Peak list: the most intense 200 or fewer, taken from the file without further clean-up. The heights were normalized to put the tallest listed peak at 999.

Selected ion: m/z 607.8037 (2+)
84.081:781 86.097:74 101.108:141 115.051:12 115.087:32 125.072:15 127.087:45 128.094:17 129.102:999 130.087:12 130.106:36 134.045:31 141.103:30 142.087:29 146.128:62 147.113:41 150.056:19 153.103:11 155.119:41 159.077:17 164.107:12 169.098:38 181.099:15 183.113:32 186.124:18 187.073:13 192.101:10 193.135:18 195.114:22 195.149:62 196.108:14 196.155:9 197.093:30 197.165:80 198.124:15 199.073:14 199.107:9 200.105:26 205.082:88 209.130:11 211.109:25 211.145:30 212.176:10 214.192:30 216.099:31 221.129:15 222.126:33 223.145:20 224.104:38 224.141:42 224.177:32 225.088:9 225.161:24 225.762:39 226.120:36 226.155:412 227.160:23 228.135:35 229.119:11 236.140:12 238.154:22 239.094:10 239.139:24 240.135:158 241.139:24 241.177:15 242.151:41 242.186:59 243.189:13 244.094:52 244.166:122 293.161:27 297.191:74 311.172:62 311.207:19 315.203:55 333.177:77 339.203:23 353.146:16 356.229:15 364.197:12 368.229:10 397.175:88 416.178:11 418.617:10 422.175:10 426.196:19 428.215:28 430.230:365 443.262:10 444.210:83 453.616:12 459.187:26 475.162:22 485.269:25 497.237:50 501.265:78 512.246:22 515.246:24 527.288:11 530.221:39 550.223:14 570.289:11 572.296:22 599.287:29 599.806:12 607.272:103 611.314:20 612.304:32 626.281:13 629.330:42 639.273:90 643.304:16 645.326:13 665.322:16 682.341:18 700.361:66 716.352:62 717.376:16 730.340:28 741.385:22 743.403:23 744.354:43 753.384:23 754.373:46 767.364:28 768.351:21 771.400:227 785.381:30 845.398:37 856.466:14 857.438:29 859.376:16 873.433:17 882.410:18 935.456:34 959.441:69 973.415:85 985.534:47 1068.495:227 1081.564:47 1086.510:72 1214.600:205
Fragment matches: no assignments
Interpretation: no reliable match
Neutral mass: 1213.593 Da

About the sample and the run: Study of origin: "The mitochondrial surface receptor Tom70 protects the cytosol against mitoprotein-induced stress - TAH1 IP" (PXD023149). In terms of species, the sample is from Saccharomyces cerevisiae. The study examines how the mitochondrial outer membrane receptor Tom70 recruits cytosolic chaperones and protects the cytosol from mitochondrial precursor stress. This dataset is a GFP-Trap co-immunoprecipitation of a Tah1-related bait from yeast lysates analysed by LC-MS/MS to identify interaction partners. Sample conditions: material: cell lysate; extract: GFP-Trap immunoprecipitate. The peptides result from digestion with trypsin. The mass spectrometer used for acquisition was Q Exactive HF. Fragment m/z values are singly charged equivalents where a charge could be assigned, and as recorded otherwise.